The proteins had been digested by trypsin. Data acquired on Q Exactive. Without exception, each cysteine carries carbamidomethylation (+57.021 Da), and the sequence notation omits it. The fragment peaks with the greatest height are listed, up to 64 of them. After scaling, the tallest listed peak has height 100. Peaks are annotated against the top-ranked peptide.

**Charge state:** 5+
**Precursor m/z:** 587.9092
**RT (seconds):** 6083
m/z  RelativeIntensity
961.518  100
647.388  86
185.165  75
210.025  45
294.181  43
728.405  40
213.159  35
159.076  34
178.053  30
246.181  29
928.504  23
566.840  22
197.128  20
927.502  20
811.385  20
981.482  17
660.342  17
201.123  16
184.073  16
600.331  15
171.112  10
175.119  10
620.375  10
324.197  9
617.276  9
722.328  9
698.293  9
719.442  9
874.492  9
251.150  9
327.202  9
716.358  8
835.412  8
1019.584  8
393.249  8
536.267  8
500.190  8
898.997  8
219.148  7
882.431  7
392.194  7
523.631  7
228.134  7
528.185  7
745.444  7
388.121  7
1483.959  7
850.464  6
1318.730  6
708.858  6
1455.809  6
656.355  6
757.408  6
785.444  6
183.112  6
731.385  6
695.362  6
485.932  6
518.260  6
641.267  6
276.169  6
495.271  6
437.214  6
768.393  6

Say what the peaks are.
294.18 = y2 +FK, 393.25 = y3 +V, 197.13 = y3^2+, 620.38 = y5 +NI, 719.44 = y6 +V, 1019.58 = y9 +GDK, 566.84 = y10^2+ +I, 1318.73 = y12 +AD, 1455.81 = y13 +H, 728.41 = y13^2+, 485.93 = y13^3+, 523.63 = y14^3+ +I, 850.46 = y15^2+ +M, 899.00 = y16^2+ +P, 927.50 = y17^2+ +G, 656.36 = y18^3+ +L, 159.08 = b2 +SA, 276.17 = y2-H2O, 327.20 = int VNI, 437.21 = int IHAD, 528.19 = int DM(ox)QH

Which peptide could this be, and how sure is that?
SADM(ox)QHLGILGPMIHADIGDKVNIVFK
ID confidence: 0.99
Alternative assignments: n/a

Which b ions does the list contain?
b2.

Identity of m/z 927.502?
At m/z 927.502: y17^2+, corresponding to the last 17 residues (GPMIHADIGDKVNIVFK), charge 2+.

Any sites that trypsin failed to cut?
1; cleavage was missed after K21.